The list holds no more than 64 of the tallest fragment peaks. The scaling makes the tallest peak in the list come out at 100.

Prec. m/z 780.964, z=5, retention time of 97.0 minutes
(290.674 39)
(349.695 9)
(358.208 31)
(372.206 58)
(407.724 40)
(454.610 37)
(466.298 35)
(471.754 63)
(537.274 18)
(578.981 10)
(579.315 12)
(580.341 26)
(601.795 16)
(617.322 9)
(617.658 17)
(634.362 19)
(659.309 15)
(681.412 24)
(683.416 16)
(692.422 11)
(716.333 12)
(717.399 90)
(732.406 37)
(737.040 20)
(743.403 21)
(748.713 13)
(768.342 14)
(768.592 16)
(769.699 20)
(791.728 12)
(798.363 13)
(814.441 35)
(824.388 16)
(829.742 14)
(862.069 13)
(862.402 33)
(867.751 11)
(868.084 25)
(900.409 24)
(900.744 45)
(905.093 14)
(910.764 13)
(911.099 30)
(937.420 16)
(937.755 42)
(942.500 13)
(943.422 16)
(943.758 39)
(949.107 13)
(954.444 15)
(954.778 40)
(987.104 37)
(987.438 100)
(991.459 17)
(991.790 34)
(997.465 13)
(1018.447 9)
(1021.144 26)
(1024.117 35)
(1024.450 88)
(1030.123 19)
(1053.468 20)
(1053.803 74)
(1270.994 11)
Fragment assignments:
634.362	y3
681.412	y7++
454.610	y7+++
578.981	y10+++
617.322	y11+++
862.069	y16+++
900.409	y17+++
943.422	y18+++
987.104	y19+++
1053.468	y21+++
466.298	b2
580.341	b3
290.674	b3++
743.403	b4
372.206	b4++
814.441	b5
407.724	b5++
942.500	b6
471.754	b6++
537.274	b7++
601.795	b8++
659.309	b9++
716.333	b10++
1018.447	b20+++
579.315	y10+++ isotope
617.658	y11+++ isotope
862.402	y16+++ isotope
900.744	y17+++ isotope
943.758	y18+++ isotope
987.438	y19+++ isotope
ID: [TMT6plex]-VHNYAQMEDNY[Phospho]FETDEEDK[TMT6plex]RVDEEK[TMT6plex]
Estimated confidence: 0.55
Competing matches: [TMT6plex]-VHNYAQMEDNYFET[Phospho]DEEDK[TMT6plex]RVDEEK[TMT6plex] (prob. 0.40)
These differ only in where the modification sits.
Protein match: Chromodomain-helicase-DNA-binding protein 1 homolog, putative (PF3D7_1023900, Q8IJG6)
Protein's organism: Plasmodium falciparum
Neutral mass: 3899.784 Da

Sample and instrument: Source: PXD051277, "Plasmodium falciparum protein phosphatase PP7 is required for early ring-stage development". Source organism: Plasmodium falciparum 3D7. Recorded for this sample: strain: 3D7 DiCre PP7-HA:loxP; material: schizonts (saponin-lysed parasite pellet); medium: RPMI 1640 with Albumax II in human erythrocytes; extract: SMOAC phosphopeptide enrichment, basic reversed-phase fractionation; tmt channels: vehicle (DMSO) vs rapamycin-induced PP7 disruption, 5 each; fraction: fraction 4. Proteins were digested with trypsin. These are CID spectra acquired on Orbitrap Eclipse.